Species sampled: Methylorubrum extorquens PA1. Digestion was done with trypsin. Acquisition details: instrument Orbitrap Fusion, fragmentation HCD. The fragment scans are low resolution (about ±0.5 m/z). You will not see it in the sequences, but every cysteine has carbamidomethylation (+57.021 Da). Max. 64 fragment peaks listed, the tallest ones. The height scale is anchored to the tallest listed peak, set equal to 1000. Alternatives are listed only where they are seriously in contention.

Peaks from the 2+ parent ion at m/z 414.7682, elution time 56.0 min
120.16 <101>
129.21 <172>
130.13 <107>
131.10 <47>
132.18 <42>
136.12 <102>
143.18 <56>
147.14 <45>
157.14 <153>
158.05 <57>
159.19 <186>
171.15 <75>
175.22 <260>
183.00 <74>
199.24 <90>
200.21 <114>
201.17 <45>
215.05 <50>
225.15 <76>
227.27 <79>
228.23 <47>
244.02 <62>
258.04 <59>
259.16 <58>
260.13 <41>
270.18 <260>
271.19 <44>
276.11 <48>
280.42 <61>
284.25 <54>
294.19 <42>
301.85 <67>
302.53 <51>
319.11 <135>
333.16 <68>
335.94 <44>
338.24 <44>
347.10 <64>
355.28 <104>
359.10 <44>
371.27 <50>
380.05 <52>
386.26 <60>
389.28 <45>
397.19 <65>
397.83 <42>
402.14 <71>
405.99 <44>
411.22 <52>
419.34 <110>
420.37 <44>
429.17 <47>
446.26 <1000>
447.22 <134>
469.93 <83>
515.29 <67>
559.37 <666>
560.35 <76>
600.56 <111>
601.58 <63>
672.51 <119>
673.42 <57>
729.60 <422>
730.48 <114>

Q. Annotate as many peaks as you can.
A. 175.22 = y1 | 276.11 = y2 | 389.28 = y3 | 446.26 = y4 | 559.37 = y5 | 672.51 = y6 | 729.60 = y7 | 157.14 = b2 | 270.18 = b3 | 371.27 = y3-H2O | 129.21 = a2 | 355.28 = a4 | 447.22 = y4 iso1 | 560.35 = y5 iso1 | 673.42 = y6 iso1 | 730.48 = y7 iso1

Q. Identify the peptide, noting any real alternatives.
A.
1) VGLLGLTR [99%]

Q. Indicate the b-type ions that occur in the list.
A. b2 and b3.

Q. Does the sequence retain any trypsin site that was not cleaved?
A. Zero missed sites.